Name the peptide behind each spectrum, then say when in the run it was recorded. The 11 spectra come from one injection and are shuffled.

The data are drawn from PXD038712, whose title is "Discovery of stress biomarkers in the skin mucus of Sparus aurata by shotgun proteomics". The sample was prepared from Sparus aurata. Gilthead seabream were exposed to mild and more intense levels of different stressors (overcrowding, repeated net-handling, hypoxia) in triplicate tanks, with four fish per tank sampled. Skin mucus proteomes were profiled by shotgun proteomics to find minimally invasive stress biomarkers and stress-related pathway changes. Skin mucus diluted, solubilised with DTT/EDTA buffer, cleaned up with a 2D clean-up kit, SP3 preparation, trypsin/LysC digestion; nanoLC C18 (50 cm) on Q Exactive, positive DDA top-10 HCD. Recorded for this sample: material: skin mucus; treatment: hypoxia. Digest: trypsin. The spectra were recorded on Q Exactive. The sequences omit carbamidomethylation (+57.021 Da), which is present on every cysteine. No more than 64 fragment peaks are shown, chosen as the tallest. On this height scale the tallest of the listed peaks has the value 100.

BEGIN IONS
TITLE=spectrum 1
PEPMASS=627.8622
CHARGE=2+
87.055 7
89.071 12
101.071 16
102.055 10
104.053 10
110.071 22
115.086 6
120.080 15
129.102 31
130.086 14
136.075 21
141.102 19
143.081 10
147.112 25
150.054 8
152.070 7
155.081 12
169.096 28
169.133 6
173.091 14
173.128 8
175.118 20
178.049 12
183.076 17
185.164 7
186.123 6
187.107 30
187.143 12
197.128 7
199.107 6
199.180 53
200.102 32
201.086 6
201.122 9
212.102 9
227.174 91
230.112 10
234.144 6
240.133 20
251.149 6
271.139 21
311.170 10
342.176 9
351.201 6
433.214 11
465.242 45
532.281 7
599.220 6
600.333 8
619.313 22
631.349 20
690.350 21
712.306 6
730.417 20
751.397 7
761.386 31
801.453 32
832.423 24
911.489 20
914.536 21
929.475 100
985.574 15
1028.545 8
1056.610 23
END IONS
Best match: LLVPAAASVSGNR (confident)
Assignments: 929.475 y_10; 227.174 b_2; 199.180 a_2; 465.242 y_10(2+); 761.386 y_8; 832.423 y_9; 619.313 y_6; 690.350 y_7; 175.118 y_1; 240.133 int(PAA); 433.214 y_4; 230.112 int(AAS); 311.170 int(PAAA); 212.102 int(AAS-H2O); 1028.545 y_11; 87.055 imm. N; 532.281 y_5
Eluted at 62.3 min

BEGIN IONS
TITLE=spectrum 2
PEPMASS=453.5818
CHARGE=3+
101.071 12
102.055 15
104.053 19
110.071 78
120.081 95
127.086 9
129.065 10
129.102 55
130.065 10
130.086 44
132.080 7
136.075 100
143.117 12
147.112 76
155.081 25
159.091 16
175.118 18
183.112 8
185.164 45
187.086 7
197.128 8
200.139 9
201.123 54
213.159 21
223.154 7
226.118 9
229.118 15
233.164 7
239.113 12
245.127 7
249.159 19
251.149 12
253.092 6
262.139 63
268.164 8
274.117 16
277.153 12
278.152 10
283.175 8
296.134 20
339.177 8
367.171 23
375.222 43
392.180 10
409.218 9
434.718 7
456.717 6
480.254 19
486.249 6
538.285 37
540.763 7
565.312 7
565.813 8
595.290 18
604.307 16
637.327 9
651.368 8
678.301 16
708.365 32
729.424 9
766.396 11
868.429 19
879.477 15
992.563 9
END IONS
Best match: AGTHILDLYLDK (confident)
Assignments: 136.075 imm. Y; 110.071 imm. H; 147.112 y_1; 262.139 y_2; 129.102 y_1-H2O; 201.123 int(LD-CO); 130.086 y_1-NH3; 375.222 y_3; 538.285 y_4; 708.365 b_7; 367.171 b_4; 296.134 int(GTH); 480.254 b_5; 249.159 int(LY-CO); 229.118 int(LD); 879.477 y_7; 277.153 int(LY); 251.149 int(HI); 239.113 int(TH); 101.071 a_2; 766.396 y_6; 392.180 int(DLY); 129.065 b_2; 992.563 y_8; 409.218 int(GTHI); 651.368 y_5; 339.177 a_4; 565.813 y_9(2+) 13C; 223.154 int(HI-CO); 565.312 y_9(2+)
Eluted at 101.5 min

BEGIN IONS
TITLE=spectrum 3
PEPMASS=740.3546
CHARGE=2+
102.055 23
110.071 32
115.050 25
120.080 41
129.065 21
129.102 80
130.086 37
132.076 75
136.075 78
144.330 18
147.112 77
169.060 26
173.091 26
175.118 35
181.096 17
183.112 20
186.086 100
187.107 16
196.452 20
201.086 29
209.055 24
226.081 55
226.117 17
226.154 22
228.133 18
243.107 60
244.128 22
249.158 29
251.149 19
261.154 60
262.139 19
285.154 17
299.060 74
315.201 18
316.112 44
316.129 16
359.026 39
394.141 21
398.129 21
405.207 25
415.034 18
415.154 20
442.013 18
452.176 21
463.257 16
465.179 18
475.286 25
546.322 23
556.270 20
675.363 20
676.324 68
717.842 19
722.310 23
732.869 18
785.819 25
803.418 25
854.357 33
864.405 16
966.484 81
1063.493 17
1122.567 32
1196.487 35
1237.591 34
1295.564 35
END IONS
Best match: NQDGVYQEATINK (confident)
Assignments: 966.484 y_8; 129.102 y_1-H2O; 136.075 imm. Y; 147.112 y_1; 261.154 y_2; 243.107 b_2; 226.081 b_2-NH3; 130.086 y_1-NH3; 1237.591 y_11; 1122.567 y_10; 475.286 y_4; 803.418 y_7; 546.322 y_5; 102.055 imm. E; 244.128 y_2-NH3; 398.129 b_4-NH3; 675.363 y_6; 415.154 b_4
Eluted at 37.3 min

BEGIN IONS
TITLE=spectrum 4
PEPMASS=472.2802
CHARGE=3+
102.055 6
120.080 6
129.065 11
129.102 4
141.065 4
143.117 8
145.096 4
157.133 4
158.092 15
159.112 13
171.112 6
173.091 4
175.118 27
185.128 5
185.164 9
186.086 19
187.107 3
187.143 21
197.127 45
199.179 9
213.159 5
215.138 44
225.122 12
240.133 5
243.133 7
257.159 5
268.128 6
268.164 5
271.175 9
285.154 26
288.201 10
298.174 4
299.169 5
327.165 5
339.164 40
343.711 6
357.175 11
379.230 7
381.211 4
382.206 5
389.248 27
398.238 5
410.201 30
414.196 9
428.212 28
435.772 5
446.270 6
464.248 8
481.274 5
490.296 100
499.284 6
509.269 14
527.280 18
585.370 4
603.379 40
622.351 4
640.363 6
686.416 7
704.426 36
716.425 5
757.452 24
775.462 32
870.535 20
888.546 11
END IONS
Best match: EINAVIATLTTLR (confident)
Assignments: 490.296 y_4; 215.138 a_2; 339.164 b_3-H2O; 603.379 y_5; 704.426 y_6; 775.462 y_7; 410.201 b_4-H2O; 428.212 b_4; 175.118 y_1; 389.248 y_3; 285.154 int(NAV); 757.452 y_7-H2O; 870.535 y_8-H2O; 186.086 int(NA); 527.280 b_5; 158.092 y_1-NH3; 509.269 b_5-H2O; 225.122 b_2-H2O; 888.546 y_8; 357.175 b_3; 288.201 y_2; 185.164 int(VI-CO); 271.175 y_2-NH3; 143.117 int(AV-CO); 686.416 y_6-H2O; 243.133 b_2; 379.230 y_7-H2O(2+); 343.711 y_6-H2O(2+); 171.112 int(AV); 102.055 a_1; 640.363 b_6; 499.284 a_5; 398.238 int(INAV); 299.169 int(INA); 185.128 int(IA); 435.772 y_8-H2O(2+); 213.159 int(VI); 157.133 int(IA-CO); 173.091 int(AT); 585.370 y_5-H2O; 145.096 int(AT-CO); 622.351 b_6-H2O
Eluted at 142.0 min

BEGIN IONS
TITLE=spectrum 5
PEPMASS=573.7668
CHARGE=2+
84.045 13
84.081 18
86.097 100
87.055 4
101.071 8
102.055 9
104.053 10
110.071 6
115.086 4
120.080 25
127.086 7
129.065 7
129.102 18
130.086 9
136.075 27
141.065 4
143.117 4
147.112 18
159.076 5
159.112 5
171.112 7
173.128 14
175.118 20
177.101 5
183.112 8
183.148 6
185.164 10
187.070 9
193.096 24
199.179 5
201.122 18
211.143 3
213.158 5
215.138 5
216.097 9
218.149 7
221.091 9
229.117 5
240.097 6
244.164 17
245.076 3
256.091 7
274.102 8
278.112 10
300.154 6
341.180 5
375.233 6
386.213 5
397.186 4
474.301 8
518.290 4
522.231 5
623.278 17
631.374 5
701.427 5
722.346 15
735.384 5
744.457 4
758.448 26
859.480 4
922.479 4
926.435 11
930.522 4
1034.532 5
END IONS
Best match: GYGFVTMTDR (confident)
Assignments: 136.075 imm. Y; 120.080 imm. F; 193.096 a_2; 175.118 y_1; 623.278 y_5; 722.346 y_6; 926.435 y_8; 278.112 b_3; 104.053 imm. M; 221.091 b_2; 522.231 y_4
Looks chimeric with: ADSIGNLVTVR/2 at m/z 572.82, with 187.070 b_2; 274.102 b_3; 375.233 y_3; 474.301 y_4; 701.427 y_6; 758.448 y_7
Eluted at 74.7 min

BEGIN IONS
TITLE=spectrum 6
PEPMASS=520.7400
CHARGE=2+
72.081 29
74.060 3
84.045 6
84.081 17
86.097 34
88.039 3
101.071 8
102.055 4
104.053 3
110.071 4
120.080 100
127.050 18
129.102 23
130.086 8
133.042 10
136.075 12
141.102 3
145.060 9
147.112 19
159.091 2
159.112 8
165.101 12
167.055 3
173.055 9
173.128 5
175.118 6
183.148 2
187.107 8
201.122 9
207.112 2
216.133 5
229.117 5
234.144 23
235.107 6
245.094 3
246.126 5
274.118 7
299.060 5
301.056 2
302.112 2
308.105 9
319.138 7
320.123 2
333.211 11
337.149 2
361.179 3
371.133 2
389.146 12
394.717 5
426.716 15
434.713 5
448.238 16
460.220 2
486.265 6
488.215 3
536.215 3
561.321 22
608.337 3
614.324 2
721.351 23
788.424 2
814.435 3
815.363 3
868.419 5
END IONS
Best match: GDFCIDVSK (confident)
Assignments: 120.080 imm. F; 86.097 imm. L/I; 72.081 imm. V; 234.144 y_2; 129.102 y_1-H2O; 721.351 y_6; 561.321 y_5; 147.112 y_1; 84.081 imm. K-NH3; 448.238 y_4; 389.146 int(CID); 333.211 y_3; 133.042 imm. C(cam); 173.055 b_2; 201.122 int(ID-CO); 145.060 a_2; 308.105 int(FC); 130.086 y_1-NH3; 187.107 int(VS); 159.112 int(VS-CO); 274.118 int(CI); 434.713 y_7(2+); 216.133 y_2-H2O; 868.419 y_7; 229.117 int(ID); 246.126 int(CI-CO); 88.039 imm. D; 536.215 int(DFCI); 361.179 y_6(2+); 488.215 int(CIDV); 302.112 b_3-H2O; 320.123 b_3
Eluted at 61.6 min

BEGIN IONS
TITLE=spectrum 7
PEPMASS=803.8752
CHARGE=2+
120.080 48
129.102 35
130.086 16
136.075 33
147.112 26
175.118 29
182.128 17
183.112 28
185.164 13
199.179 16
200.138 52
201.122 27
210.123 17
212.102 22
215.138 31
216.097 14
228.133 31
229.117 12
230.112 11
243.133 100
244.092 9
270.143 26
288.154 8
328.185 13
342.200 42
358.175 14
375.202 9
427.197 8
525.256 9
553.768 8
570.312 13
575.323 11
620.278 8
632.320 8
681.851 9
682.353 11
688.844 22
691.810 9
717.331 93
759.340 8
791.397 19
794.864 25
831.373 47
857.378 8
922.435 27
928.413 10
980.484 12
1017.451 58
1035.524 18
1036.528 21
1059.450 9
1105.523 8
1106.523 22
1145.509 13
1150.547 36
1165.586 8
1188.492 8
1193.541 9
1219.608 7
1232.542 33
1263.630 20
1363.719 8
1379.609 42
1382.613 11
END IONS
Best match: QVFSQWNPGCVER (confident)
Assignments: 717.331 y_6; 1017.451 y_8; 200.138 a_2; 120.080 imm. F; 831.373 y_7; 1379.609 y_11; 1232.542 y_10; 228.133 b_2; 175.118 y_1; 794.864 precursor-H2O(2+); 210.123 b_2-H2O; 358.175 b_3-NH3; 1145.509 y_9; 375.202 b_3; 759.340 b_6-NH3; 620.278 y_5
Eluted at 86.1 min

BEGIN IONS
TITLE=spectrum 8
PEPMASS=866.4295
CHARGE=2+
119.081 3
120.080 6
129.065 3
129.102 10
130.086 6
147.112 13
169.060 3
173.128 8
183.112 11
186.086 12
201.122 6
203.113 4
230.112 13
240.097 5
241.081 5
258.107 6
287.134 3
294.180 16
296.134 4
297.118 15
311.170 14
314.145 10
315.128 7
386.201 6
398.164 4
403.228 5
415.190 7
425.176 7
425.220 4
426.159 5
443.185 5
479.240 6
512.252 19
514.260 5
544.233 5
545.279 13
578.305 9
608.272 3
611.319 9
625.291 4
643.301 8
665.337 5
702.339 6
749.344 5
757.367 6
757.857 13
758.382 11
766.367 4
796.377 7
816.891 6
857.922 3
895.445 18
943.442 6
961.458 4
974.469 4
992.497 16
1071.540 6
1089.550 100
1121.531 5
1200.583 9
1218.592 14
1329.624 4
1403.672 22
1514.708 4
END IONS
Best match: VTQGQEPPHFVSMFK (confident)
Assignments: 1089.550 y_9; 1403.672 y_12; 512.252 y_4; 895.445 y_7; 992.497 y_8; 294.180 y_2; 297.118 int(GQE-H2O); 311.170 b_3-H2O; 1218.592 y_10; 545.279 y_9(2+); 147.112 y_1; 230.112 int(TQ); 757.857 y_13-NH3(2+); 186.086 int(QG); 758.382 y_6; 183.112 b_2-H2O; 129.102 y_1-H2O; 314.145 int(QGQ); 1200.583 y_10-H2O; 578.305 int(PPHFV); 611.319 y_5; 173.128 a_2; 643.301 b_6; 315.128 int(GQE); 415.190 int(TQGQ); 201.122 b_2; 120.080 imm. F; 479.240 int(PPHF); 702.339 y_12(2+); 130.086 y_1-NH3; 816.891 y_14(2+); 386.201 b_4; 1071.540 y_9-H2O; 757.367 y_13-H2O(2+); 258.107 int(QE); 514.260 b_5; 1121.531 b_10; 240.097 int(QE-H2O); 665.337 int(PPHFVS); 443.185 int(QGQE); 1329.624 y_11-NH3; 625.291 b_6-H2O; 974.469 b_9; 425.220 y_3; 766.367 y_13(2+); 1514.708 y_13-NH3; 287.134 int(TQG)
Eluted at 88.1 min

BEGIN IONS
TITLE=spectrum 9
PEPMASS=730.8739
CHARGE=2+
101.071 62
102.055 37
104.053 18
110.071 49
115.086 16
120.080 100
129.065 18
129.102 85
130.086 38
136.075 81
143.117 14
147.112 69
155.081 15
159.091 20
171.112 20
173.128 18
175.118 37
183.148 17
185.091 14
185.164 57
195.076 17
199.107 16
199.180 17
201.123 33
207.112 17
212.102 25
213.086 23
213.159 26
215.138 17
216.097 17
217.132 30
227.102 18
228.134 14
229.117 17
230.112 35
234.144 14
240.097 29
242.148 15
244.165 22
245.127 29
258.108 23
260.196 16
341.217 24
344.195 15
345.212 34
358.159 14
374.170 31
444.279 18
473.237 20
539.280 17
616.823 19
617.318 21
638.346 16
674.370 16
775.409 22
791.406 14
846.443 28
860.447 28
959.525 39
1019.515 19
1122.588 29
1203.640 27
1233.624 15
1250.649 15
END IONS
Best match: QEPFVWTVEPTK (confident)
Assignments: 120.080 imm. F; 129.102 y_1-H2O; 147.112 y_1; 101.071 a_1; 959.525 y_8; 130.086 y_1-NH3; 102.055 imm. E; 230.112 a_2; 345.212 y_3; 374.170 int(EPF); 240.097 b_2-H2O; 860.447 y_7; 1203.640 y_10; 258.108 b_2; 473.237 int(EPFV); 159.091 imm. W; 674.370 y_6; 344.195 int(PFV)
Eluted at 103.7 min

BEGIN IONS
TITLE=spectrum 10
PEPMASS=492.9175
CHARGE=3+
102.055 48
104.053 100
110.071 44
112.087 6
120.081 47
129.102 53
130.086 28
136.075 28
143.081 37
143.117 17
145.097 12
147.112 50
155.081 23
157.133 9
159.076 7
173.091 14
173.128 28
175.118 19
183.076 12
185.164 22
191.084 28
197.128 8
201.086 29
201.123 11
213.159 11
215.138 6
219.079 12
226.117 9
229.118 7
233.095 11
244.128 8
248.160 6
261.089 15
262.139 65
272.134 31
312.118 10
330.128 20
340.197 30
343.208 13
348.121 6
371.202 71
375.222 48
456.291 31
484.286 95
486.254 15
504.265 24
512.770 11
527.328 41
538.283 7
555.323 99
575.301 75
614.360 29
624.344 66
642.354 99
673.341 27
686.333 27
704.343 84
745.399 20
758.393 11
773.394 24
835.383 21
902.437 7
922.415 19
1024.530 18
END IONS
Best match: RDVLASMEAELDK (confident)
Assignments: 104.053 imm. M; 555.323 b_5; 642.354 b_6; 484.286 b_4; 704.343 y_6; 575.301 y_5; 371.202 b_3; 624.344 b_6-H2O; 262.139 y_2; 129.102 y_1-H2O; 147.112 y_1; 375.222 y_3; 102.055 imm. E; 527.328 a_5; 272.134 b_2; 456.291 a_4; 201.086 int(EA); 614.360 a_6; 130.086 y_1-NH3; 191.084 int(SM-CO); 686.333 y_6-H2O; 773.394 b_7; 504.265 y_4; 185.164 int(VL-CO); 835.383 y_7; 330.128 int(EAE); 745.399 a_7; 922.415 y_8; 486.254 y_4-H2O; 261.089 int(ME); 173.091 int(EA-CO); 343.208 a_3; 183.076 int(EA-H2O); 219.079 int(SM); 213.159 int(VL); 201.123 int(LD-CO); 233.095 int(ME-CO); 312.118 int(EAE-H2O); 244.128 y_2-H2O; 159.076 int(AS); 902.437 b_8; 229.118 int(LD); 348.121 int(SME); 112.087 imm. R-NH3
Eluted at 101.9 min

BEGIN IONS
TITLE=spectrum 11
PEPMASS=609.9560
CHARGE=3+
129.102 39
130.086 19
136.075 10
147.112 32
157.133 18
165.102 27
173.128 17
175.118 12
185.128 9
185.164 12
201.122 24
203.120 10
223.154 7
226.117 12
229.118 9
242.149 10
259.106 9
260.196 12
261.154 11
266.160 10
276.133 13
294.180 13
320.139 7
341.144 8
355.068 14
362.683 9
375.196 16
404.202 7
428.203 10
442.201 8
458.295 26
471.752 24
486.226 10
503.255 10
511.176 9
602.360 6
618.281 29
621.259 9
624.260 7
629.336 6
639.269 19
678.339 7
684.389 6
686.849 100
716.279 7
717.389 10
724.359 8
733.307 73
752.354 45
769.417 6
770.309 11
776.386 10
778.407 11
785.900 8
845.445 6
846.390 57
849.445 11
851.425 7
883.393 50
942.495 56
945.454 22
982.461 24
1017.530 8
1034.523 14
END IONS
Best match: KHEEDIMVLDDQNNK (confident)
Assignments: 733.307 y_6; 846.390 y_7; 883.393 b_7; 752.354 b_6; 129.102 y_1-H2O; 147.112 y_1; 618.281 y_5; 982.461 b_8; 201.122 int(DI-CO); 945.454 y_8; 639.269 b_5; 130.086 y_1-NH3; 375.196 y_3; 261.154 y_2; 503.255 y_4; 266.160 b_2; 486.226 y_4-NH3; 229.118 int(DI); 621.259 b_5-H2O; 511.176 int(HEED); 724.359 a_6; 442.201 b_7(2+); 716.279 y_6-NH3; 320.139 b_5(2+)
Looks chimeric with: FQPQDVQVTR/2 at m/z 609.32, with 175.118 y_1; 276.133 b_2; 602.360 y_5; 717.389 y_6; 845.445 y_7; 942.495 y_8
Eluted at 45.9 min